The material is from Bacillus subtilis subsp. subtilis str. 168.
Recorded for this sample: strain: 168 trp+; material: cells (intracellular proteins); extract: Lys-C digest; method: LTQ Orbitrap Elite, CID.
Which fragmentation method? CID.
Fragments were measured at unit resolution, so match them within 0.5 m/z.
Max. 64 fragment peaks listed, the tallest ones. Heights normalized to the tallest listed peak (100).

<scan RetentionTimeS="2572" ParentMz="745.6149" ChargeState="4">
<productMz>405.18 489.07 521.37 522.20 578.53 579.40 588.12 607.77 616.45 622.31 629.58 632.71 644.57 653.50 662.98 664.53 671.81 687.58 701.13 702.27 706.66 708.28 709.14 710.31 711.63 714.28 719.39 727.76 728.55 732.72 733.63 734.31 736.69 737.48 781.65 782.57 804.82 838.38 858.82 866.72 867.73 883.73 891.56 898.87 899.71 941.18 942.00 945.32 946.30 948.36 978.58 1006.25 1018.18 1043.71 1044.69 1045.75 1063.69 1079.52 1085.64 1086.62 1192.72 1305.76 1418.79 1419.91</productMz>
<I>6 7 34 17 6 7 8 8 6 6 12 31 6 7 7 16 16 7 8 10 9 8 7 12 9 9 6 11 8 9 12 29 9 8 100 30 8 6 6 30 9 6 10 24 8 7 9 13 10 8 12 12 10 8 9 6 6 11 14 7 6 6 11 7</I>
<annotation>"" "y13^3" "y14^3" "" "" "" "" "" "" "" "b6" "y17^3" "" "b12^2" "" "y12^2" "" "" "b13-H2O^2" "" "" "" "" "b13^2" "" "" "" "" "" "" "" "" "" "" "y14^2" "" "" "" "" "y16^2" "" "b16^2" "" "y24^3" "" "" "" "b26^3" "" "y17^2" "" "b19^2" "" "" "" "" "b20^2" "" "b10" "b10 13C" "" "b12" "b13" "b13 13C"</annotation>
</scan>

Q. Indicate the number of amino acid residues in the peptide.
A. Residue count: 27.

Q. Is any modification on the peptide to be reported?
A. No modification to report.

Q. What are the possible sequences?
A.
- GTQGERIVEDYGIPHISTGDMFRAAMK, confident

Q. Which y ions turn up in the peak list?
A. y12, y13, y14, y16, y17 and y24.

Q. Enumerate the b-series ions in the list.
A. b6, b10, b12, b13, b16, b19, b20 and b26.

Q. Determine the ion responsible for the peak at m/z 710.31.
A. For m/z 710.31, the assignment is b13^2: the first 13 residues (GTQGERIVEDYGI), charge 2+.

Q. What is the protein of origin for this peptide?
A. Adenylate kinase (adk, P16304), residues 14 to 40.